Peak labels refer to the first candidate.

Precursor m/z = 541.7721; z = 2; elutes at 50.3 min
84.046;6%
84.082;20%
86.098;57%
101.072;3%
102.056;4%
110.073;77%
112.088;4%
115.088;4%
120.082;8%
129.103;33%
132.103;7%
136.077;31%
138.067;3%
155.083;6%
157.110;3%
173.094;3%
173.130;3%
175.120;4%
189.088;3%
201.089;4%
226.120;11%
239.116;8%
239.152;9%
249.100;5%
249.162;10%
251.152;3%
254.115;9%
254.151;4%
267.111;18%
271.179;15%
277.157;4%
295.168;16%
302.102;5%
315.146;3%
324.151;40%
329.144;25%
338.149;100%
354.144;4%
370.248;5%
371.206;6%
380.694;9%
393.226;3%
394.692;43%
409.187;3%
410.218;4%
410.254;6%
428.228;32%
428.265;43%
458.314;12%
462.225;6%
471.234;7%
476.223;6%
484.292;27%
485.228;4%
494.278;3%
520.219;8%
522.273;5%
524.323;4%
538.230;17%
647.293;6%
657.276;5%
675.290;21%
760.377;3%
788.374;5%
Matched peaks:
132.103: y1
295.168: y2
267.111: b2
354.144: b3
538.230: b5
675.290: b6
338.149: b6 2+
788.374: b7
394.692: b7 2+
476.223: b8 2+
277.157: y2-H2O
249.100: b2-H2O
520.219: b5-H2O
657.276: b6-H2O
329.144: b6-H2O 2+
239.116: a2
647.293: a6
760.377: a7
251.152: internal HL
409.187: internal SPSH
84.046: immonium E-H2O
86.098: immonium L/I
102.056: immonium E
110.073: immonium H
136.077: immonium Y
Candidates, best first: {"HESPSHLYL": "confident, 99%"}
PTMs: none | Formula: C49H71N13O15 | Share of listed intensity explained: 56% | Species: Homo sapiens | Residues whose order the peaks leave open: H1-E2, P4-S5

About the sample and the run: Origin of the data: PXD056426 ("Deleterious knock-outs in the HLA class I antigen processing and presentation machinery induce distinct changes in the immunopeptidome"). Origin (species): Homo sapiens. Experimental condition: strain: HAP1; material: cultured cells; extract: HLA class I immunopeptides (W6/32 immunoprecipitation). Which protease was used? None; the peptides were measured undigested. MS/MS on Q Exactive HF, fragmentation by HCD.